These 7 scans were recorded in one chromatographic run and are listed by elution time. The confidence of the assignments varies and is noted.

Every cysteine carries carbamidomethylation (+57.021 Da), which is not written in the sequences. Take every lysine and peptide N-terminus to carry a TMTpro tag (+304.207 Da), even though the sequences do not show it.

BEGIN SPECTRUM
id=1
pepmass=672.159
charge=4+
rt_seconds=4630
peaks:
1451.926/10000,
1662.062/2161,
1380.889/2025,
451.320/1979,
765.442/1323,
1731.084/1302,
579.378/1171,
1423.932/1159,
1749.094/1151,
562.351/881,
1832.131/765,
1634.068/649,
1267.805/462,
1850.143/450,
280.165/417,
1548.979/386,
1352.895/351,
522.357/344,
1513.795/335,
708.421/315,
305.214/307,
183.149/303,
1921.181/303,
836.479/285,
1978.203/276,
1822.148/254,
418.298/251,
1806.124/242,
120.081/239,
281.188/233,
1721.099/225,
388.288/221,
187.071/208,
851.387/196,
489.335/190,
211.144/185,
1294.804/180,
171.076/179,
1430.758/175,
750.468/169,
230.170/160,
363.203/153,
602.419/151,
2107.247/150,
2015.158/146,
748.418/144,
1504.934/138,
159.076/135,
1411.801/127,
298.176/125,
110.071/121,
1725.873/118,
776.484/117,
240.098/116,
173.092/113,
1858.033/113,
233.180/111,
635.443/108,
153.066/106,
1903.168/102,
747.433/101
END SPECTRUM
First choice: LALSSPR(me2)PILAPLSTAGEQK (85%)
Matched intensity: 88%
Marked peaks: 451.320 = y1 | 579.378 = y2 | 708.421 = y3 | 765.442 = y4 | 836.479 = y5 | 418.298 = b1 | 489.335 = b2 | 602.419 = b3 | 776.484 = b5 | 1267.805 = b9 | 1380.889 = b10 | 1451.926 = b11 | 1548.979 = b12 | 1662.062 = b13 | 1749.094 = b14 | 1850.143 = b15 | 1921.181 = b16 | 1978.203 = b17 | 2107.247 = b18 | 562.351 = y2-17 | 747.433 = y4-18 | 748.418 = y4-17 | 1731.084 = b14-18 | 1832.131 = b15-18 | 1903.168 = b16-18 | 1352.895 = a10 | 1423.932 = a11 | 1634.068 = a13 | 1721.099 = a14 | 1822.148 = a15 | 159.076 = GE-28 internal | 173.092 = TA internal | 183.149 = PI-28 internal | 187.071 = GE internal | 211.144 = PI internal | 280.165 = PLS-18 internal | 298.176 = PLS internal | 305.214 = intact tag

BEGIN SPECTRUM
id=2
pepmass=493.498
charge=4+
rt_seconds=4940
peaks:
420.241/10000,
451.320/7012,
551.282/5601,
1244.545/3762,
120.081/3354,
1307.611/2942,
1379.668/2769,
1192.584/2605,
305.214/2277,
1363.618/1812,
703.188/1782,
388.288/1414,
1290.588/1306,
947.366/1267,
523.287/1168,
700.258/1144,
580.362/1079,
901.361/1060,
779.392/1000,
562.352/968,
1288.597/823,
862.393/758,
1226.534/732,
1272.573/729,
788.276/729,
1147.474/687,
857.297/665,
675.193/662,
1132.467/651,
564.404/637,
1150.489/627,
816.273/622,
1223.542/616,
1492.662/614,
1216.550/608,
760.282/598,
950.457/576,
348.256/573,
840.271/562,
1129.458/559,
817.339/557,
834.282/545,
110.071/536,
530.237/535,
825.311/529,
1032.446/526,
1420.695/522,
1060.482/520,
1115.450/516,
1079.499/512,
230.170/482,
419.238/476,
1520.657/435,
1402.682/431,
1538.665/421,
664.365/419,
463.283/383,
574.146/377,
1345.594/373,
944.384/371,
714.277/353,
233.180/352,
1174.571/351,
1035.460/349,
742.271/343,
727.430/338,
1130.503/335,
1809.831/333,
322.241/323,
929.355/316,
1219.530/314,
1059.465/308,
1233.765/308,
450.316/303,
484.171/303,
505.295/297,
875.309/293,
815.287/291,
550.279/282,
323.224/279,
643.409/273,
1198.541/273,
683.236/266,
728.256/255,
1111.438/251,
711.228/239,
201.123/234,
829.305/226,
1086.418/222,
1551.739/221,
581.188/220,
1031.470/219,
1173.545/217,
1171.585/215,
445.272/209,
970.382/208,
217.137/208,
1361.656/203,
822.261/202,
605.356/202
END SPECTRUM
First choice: DMIDLEANFEK + a calcium ion in place of two protons (+37.947 Da) (site open) (90%)
Marked peaks: 451.320 = y1 | 580.362 = y2 | 727.430 = y3 | 1079.499 = y6 | 1192.584 = y7 | 1307.611 = y8 | 1420.695 = y9 | 1551.739 = y10 | 420.241 = b1 | 551.282 = b2 | 664.365 = b3 | 779.392 = b4 | 1059.465 = b6 | 1130.503 = b7 | 1244.545 = b8 | 1520.657 = b10 | 562.352 = y2-18 | 1174.571 = y7-18 | 1290.588 = y8-17 | 1402.682 = y9-18 | 1226.534 = b8-18 | 523.287 = a2 | 1031.470 = a6 | 1216.550 = a8 | 1492.662 = a10 | 120.081 = immonium F | 305.214 = intact tag

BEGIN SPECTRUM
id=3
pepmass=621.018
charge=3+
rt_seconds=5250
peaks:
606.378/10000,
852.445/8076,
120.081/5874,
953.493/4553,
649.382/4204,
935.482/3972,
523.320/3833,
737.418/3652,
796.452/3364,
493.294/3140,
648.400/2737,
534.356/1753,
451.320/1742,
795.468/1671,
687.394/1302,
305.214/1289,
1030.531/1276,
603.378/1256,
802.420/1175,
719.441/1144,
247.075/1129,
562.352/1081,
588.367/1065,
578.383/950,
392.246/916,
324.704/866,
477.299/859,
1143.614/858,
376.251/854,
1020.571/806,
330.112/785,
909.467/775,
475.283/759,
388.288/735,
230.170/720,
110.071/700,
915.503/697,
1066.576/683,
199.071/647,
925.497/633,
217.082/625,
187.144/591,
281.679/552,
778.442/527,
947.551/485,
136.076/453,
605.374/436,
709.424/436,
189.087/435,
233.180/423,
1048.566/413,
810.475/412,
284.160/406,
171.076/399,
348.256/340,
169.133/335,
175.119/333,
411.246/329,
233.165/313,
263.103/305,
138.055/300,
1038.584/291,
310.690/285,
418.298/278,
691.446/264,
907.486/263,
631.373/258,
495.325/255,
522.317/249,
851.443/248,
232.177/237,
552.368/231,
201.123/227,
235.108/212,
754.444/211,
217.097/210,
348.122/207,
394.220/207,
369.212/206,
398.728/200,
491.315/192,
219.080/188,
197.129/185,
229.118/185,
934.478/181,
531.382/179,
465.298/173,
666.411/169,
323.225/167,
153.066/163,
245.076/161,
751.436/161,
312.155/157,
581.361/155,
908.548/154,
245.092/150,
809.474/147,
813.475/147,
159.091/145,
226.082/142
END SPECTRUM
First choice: unknown

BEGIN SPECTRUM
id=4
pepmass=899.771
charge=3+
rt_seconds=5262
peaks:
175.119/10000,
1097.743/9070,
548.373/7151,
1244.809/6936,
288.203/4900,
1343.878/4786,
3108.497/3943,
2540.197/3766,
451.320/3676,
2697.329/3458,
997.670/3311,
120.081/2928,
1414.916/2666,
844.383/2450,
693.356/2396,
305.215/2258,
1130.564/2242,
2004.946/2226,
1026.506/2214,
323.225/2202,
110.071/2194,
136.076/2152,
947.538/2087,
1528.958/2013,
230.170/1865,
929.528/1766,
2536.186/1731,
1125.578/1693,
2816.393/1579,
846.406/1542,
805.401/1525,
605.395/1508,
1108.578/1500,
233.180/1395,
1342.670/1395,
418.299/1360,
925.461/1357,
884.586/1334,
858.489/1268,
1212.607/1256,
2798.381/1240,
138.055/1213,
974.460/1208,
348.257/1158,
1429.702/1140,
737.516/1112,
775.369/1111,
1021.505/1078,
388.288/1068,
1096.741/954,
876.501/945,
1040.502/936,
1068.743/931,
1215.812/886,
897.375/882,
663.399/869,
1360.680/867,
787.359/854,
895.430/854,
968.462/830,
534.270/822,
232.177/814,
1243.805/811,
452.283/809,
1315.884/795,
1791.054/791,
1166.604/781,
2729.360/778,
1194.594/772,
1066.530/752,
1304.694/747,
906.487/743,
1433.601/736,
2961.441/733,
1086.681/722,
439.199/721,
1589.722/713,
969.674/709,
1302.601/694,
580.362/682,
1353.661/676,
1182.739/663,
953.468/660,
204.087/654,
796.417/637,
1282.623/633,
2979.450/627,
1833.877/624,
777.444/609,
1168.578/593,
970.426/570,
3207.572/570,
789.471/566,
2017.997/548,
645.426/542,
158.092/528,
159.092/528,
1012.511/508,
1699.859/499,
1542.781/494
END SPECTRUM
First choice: ICDPYAWLEDPDSEQTK and a sodium ion in place of a proton (+21.982 Da), position not fixed by the fragments (40%)
Marked peaks: 451.320 = y1 | 1108.578 = y7 | 2004.946 = y14 | 418.299 = b1 | 693.356 = b3 | 953.468 = b5 | 1589.722 = b10 | 663.399 = y3-17 | 136.076 = immonium Y | 159.092 = immonium W | 305.215 = intact tag

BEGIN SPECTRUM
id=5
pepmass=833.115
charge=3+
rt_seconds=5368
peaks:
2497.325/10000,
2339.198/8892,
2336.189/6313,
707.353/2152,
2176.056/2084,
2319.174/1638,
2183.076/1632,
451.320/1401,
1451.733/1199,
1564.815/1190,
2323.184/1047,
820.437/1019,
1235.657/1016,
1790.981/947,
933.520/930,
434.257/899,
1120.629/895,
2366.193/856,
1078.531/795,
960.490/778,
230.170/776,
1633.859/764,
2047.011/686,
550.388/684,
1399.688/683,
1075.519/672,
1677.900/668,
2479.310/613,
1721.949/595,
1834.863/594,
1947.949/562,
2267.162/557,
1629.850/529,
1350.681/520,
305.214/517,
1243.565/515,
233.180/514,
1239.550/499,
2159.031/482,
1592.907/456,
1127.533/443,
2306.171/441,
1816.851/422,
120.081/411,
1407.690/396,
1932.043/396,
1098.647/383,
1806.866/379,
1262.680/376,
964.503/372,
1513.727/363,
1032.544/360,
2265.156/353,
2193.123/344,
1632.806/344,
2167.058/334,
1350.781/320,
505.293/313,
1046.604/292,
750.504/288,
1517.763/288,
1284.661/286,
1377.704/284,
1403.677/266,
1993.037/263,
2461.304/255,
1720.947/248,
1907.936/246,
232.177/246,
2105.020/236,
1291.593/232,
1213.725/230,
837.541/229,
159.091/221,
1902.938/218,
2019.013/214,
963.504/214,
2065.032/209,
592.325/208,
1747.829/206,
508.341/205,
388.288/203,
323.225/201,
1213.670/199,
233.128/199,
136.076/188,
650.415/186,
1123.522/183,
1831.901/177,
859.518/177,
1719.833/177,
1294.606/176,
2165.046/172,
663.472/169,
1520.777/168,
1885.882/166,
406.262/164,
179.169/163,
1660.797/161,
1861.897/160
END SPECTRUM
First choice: EASDIILTDDNFSSIVK and a sodium ion in place of a proton (+21.982 Da), position not fixed by the fragments (90%)
Marked peaks: 451.320 = y1 | 550.388 = y2 | 663.472 = y3 | 750.504 = y4 | 837.541 = y5 | 1098.647 = y7 | 1235.657 = y8 | 1350.681 = y9 | 1451.733 = y10 | 1564.815 = y11 | 1677.900 = y12 | 1790.981 = y13 | 1993.037 = y15 | 1032.544 = y16^2 | 434.257 = b1 | 505.293 = b2 | 592.325 = b3 | 707.353 = b4 | 820.437 = b5 | 933.520 = b6 | 1046.604 = b7 | 1262.680 = b9 | 1399.688 = b10 | 1513.727 = b11 | 1660.797 = b12 | 1747.829 = b13 | 1834.863 = b14 | 1947.949 = b15 | 2047.011 = b16 | 1816.851 = b14-18 | 406.262 = a1 | 1632.806 = a12 | 1719.833 = a13 | 1806.866 = a14 | 2019.013 = a16 | 2497.325 = precursor | 120.081 = immonium F | 305.214 = intact tag

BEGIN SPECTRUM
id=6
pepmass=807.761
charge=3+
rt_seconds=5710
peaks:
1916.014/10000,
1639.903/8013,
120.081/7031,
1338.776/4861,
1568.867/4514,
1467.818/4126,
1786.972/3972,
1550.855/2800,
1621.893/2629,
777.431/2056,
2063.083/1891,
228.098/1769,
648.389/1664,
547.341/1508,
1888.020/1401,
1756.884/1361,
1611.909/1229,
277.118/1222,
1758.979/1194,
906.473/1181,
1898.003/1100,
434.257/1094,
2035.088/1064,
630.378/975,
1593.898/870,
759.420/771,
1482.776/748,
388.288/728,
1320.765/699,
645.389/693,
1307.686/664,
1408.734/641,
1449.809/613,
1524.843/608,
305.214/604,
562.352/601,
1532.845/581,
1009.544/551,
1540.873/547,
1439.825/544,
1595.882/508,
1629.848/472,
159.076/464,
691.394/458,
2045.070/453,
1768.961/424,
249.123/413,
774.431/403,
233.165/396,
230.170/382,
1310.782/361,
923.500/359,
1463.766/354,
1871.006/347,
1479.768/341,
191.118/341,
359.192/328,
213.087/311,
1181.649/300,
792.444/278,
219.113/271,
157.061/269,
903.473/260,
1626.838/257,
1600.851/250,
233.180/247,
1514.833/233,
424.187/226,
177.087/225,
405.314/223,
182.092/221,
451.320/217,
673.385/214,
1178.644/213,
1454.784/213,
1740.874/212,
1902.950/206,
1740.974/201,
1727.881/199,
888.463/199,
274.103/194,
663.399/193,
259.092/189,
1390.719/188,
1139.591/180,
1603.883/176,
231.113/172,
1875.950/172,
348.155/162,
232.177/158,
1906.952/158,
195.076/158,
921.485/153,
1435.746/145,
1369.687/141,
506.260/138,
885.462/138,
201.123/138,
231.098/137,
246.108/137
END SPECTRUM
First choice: ELTEEKETAFEFLS(-h2o)SA (70%); else ELTEEKETAFEFLSS(-h2o)A (20%)
Marked peaks for the first candidate: 177.087 = y2 | 246.108 = y3 | 359.192 = y4 | 506.260 = y5 | 434.257 = b1 | 547.341 = b2 | 648.389 = b3 | 777.431 = b4 | 906.473 = b5 | 1338.776 = b6 | 1467.818 = b7 | 1568.867 = b8 | 1639.903 = b9 | 1786.972 = b10 | 1916.014 = b11 | 2063.083 = b12 | 159.076 = y2-18 | 228.098 = y3-18 | 1626.838 = y12-18 | 630.378 = b3-18 | 759.420 = b4-18 | 888.463 = b5-18 | 1320.765 = b6-18 | 1449.809 = b7-18 | 1550.855 = b8-18 | 1621.893 = b9-18 | 1768.961 = b10-18 | 1898.003 = b11-18 | 2045.070 = b12-18 | 1310.782 = a6 | 1439.825 = a7 | 1540.873 = a8 | 1611.909 = a9 | 1758.979 = a10 | 1888.020 = a11 | 2035.088 = a12 | 157.061 = S(-h2o)S internal | 191.118 = AF-28 internal | 213.087 = TE-18 internal | 219.113 = AF internal | 231.098 = TE internal | 249.123 = FE-28 internal | 259.092 = EE internal | 277.118 = FE internal | 348.155 = AFE internal | 424.187 = FEF internal | 562.352 = EK internal | 645.389 = KET-18 internal | 663.399 = KET internal | 673.385 = EEK-18 internal | 691.394 = EEK internal | 792.444 = TEEK internal | 120.081 = immonium F | 305.214 = intact tag

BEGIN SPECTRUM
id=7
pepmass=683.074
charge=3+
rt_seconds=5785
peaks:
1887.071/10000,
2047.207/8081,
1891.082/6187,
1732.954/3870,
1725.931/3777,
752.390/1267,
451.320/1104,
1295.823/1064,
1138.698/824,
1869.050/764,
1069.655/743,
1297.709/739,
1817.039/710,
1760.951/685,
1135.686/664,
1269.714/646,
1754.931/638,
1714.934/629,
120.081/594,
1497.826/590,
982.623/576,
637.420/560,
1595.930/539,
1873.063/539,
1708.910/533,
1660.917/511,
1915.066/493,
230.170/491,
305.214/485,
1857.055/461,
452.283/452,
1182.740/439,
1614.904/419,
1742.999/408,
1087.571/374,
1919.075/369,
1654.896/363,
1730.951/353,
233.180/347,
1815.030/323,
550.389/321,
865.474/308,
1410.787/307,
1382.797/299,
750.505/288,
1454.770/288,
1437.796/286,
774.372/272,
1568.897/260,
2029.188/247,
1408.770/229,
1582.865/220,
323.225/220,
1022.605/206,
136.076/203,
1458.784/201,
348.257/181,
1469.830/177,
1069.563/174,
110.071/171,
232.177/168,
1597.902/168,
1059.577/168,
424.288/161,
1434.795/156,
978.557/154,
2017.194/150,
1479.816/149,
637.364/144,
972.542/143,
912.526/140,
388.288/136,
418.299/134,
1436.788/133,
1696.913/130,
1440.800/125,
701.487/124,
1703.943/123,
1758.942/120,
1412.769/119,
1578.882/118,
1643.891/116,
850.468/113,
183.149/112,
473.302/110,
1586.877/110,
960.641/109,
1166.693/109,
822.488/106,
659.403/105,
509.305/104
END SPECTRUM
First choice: unknown

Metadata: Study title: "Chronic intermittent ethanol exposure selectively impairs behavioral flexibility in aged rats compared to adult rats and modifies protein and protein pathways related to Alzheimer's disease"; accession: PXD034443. The sample material stems from Rattus norvegicus. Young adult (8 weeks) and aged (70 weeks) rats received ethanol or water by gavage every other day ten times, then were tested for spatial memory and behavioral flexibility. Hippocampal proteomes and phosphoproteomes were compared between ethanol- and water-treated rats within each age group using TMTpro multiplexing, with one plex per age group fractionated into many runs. Experimental condition: material: hippocampus; time: aged (70 weeks old at start); tmt mix: ethanol gavage and water gavage rats; fraction: 20. Digestion protease: trypsin. The instrument was Q Exactive HF.